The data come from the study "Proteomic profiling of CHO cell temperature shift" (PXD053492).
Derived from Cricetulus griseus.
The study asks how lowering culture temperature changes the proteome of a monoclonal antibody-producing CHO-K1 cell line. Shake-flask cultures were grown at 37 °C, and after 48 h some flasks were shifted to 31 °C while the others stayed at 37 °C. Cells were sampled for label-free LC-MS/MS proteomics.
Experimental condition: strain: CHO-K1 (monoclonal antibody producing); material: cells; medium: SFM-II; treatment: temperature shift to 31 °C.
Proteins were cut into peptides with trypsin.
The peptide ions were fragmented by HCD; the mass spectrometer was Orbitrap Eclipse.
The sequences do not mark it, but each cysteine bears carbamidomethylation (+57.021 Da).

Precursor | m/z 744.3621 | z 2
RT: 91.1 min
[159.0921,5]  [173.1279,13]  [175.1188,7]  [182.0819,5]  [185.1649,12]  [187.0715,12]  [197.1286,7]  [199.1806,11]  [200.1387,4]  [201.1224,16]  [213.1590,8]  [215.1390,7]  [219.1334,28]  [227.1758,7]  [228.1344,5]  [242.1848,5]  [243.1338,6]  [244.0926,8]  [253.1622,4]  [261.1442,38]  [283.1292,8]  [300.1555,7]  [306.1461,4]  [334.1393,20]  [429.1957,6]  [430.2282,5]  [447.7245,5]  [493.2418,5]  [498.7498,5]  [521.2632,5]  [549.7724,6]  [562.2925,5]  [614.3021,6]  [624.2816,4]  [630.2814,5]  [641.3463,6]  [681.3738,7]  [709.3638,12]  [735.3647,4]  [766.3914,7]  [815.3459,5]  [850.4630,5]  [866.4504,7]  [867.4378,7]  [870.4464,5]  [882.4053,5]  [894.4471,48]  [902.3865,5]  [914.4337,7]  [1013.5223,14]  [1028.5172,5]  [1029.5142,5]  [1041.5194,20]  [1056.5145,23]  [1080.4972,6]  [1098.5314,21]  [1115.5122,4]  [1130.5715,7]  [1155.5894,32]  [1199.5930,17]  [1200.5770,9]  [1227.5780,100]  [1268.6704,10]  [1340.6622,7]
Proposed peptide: IREYFGQFGEIE
Posterior probability: 0.99
PTMs: none | Molecular formula: C69H98N16O21 | Precursor error: +0.3 ppm | Explained intensity: 52% | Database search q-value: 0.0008 | Measured neutral mass: 1486.710 Da | Termini: one end was not made by the enzyme | Residues the ladder does not order: I1-Y4
Ion assignments:
1227.5780,b10
894.4471,b7
261.1442,y2
1098.5314,b9
1041.5194,b8
334.1393,internal FGE
1013.5223,a8
709.3638,b5
187.0715,internal GE
1340.6622,b11
766.3914,b6
300.1555,internal GEI
681.3738,a5
866.4504,a7
614.3021,b10++
429.1957,y4-H2O
549.7724,b9++
243.1338,y2-H2O
521.2632,b8++
447.7245,b7++
562.2925,b4
253.1622,b2-NH3
735.3647,precursor-H2O++